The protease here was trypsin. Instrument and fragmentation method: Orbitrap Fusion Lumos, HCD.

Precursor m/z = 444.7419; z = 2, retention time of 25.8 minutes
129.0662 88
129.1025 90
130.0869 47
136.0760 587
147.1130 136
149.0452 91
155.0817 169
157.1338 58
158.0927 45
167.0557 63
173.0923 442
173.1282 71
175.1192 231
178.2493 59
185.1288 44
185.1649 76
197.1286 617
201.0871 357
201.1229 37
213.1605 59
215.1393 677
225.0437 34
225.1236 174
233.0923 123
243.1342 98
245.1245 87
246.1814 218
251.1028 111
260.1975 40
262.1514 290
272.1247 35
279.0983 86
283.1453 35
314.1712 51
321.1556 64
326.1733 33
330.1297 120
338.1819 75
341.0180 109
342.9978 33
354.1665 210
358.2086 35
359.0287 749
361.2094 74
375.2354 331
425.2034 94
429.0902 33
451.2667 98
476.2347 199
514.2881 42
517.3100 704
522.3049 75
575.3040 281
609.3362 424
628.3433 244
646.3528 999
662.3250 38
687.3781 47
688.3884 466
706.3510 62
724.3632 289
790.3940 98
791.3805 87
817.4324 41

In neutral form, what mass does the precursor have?
887.469 Da [(m/z − 1.00728) × 2].

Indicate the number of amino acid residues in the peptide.
Residues: 8.

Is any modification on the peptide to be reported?
No reportable modification.

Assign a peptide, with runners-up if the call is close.
EIEAALSR, probability 85%

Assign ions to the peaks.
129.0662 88 unknown
129.1025 90 unknown
130.0869 47 unknown
136.0760 587 unknown
147.1130 136 unknown
149.0452 91 unknown
155.0817 169 unknown
157.1338 58 AL-CO internal
158.0927 45 y1-NH3+
167.0557 63 unknown
173.0923 442 EA-CO internal
173.1282 71 LS-CO internal
175.1192 231 y1+
178.2493 59 unknown
185.1288 44 AL internal
185.1649 76 unknown
197.1286 617 unknown
201.0871 357 EA internal
201.1229 37 LS internal
213.1605 59 unknown
215.1393 677 a2+
225.0437 34 unknown
225.1236 174 b2-H2O+
233.0923 123 unknown
243.1342 98 b2+
245.1245 87 y2-NH3+
246.1814 218 unknown
251.1028 111 unknown
260.1975 40 unknown
262.1514 290 y2+
272.1247 35 EAA internal
279.0983 86 unknown
283.1453 35 unknown
314.1712 51 IEA internal
321.1556 64 unknown
326.1733 33 unknown
330.1297 120 unknown
338.1819 75 unknown
341.0180 109 unknown
342.9978 33 unknown
354.1665 210 b3-H2O+
358.2086 35 y3-NH3+
359.0287 749 unknown
361.2094 74 unknown
375.2354 331 y3+
425.2034 94 b4-H2O+
429.0902 33 unknown
451.2667 98 unknown
476.2347 199 unknown
514.2881 42 unknown
517.3100 704 y5+
522.3049 75 unknown
575.3040 281 unknown
609.3362 424 unknown
628.3433 244 y6-H2O+
646.3528 999 y6+
662.3250 38 unknown
687.3781 47 unknown
688.3884 466 unknown
706.3510 62 unknown
724.3632 289 unknown
790.3940 98 unknown
791.3805 87 unknown
817.4324 41 unknown
Probably mixed in: YDSAIYR [z=2] - b2+ 279.0983, y2+ 338.1819, y3+ 451.2667, y4+ 522.3049, y5+ 609.3362, y6+ 724.3632